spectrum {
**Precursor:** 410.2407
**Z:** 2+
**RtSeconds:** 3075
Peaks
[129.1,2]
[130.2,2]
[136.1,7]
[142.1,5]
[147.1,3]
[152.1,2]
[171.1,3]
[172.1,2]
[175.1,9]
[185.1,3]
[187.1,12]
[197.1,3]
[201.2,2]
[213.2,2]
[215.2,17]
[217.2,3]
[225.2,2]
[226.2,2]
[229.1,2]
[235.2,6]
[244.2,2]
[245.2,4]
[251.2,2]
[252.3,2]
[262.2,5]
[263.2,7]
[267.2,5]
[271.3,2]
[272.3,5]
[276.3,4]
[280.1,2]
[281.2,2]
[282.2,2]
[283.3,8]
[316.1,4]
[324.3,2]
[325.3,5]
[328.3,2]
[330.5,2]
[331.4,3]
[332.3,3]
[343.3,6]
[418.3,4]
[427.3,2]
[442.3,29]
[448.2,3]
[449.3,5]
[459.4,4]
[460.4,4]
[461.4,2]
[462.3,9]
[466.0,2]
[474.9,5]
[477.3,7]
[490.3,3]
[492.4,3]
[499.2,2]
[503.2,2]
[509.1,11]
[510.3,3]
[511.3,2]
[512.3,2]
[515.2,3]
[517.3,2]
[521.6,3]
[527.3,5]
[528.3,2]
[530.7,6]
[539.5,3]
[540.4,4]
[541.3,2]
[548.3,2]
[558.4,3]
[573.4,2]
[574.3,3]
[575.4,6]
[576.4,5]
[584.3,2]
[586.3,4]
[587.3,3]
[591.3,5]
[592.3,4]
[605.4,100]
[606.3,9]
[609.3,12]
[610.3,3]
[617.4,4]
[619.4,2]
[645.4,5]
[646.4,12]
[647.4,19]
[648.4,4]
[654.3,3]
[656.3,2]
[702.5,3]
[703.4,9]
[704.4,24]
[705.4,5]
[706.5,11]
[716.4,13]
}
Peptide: LTYVAPR
Certainty: 0.99
PTMs: none | Monoisotopic mass: 818.4650 Da | Share of listed intensity explained: 38% | Cleavages seen: 6 of 6 | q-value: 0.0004 | Taxon: Bdellovibrio bacteriovorus | Neutral mass: 818.467 Da
Peaks accounted for: imm. Y = 136.1 | y1 = 175.1 | a2 = 187.1 | b2-H2O = 197.1 | b2 = 215.2 | y2 = 272.3 | y3 = 343.3 | y4 = 442.3 | b4 = 477.3 | b5 = 548.3 | y5 = 605.4 | y5 13C = 606.3 | b6 = 645.4 | y6 = 706.5

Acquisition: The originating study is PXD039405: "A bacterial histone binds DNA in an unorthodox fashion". Sample details: organism: Bdellovibrio bacteriovorus; material: cells; extract: sucrose gradient top fraction (soluble cytosolic proteins); method: LTQ Orbitrap Velos, CID, 120 min stepped gradient. enzyme=trypsin. For these spectra the fragmentation method was CID. Fragment masses are of low resolution, good to about 0.5 m/z.